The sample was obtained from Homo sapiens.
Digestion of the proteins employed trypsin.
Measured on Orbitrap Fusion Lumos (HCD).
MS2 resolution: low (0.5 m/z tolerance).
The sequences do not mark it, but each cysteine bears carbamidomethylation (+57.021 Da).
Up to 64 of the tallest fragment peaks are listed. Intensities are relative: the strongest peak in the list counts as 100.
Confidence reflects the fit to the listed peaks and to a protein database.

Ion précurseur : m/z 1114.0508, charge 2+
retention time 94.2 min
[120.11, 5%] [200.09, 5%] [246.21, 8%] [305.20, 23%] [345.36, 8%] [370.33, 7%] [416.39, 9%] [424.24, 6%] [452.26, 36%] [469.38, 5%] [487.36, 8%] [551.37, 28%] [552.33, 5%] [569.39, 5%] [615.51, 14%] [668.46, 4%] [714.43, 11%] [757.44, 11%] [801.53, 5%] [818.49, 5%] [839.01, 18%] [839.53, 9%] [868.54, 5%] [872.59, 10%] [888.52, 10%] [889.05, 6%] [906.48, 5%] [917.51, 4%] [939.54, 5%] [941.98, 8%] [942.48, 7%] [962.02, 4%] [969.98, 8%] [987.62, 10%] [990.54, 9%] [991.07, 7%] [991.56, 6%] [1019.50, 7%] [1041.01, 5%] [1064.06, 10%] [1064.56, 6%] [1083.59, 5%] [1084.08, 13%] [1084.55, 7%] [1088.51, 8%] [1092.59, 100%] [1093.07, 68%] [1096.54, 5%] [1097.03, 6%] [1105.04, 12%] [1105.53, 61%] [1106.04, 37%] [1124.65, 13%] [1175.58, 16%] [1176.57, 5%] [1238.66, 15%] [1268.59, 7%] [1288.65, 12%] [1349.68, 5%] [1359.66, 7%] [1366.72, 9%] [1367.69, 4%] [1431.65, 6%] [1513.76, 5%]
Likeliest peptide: [Carbamyl]-GFGFVYFQNHDAADKAAVVK
Match confidence: 0.90
Modifications: carbamylation on the N-terminus
Calculated mass: 2226.0858 Da
Mass error: +0.6 ppm
Intensity explained: 48%
Bond coverage: 17 of 19
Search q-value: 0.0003
Protein: Heterogeneous nuclear ribonucleoprotein A0 (HNRNPA0, Q13151)
Organism: Homo sapiens
Neutral mass: 2226.087 Da
Order not shown by the fragments: A13-D14, V19-K20
Peak assignments:
246.21	y2
345.36	y3
416.39	y4
487.36	y5
615.51	y6
801.53	y8
872.59	y9
987.62	y10
1124.65	y11
1238.66	y12
1366.72	y13
1513.76	y14
757.44	y14^2+
839.01	y15^2+
888.52	y16^2+
962.02	y17^2+
990.54	y18^2+
1064.06	y19^2+
305.20	b3
452.26	b4
551.37	b5
714.43	b6
906.48	b16^2+
941.98	b17^2+
469.38	y5-H2O
1349.68	y13-NH3
424.24	a4
1105.53	precursor-H2O^2+
120.11	imm(F)
552.33	b5 13C
1367.69	y13 13C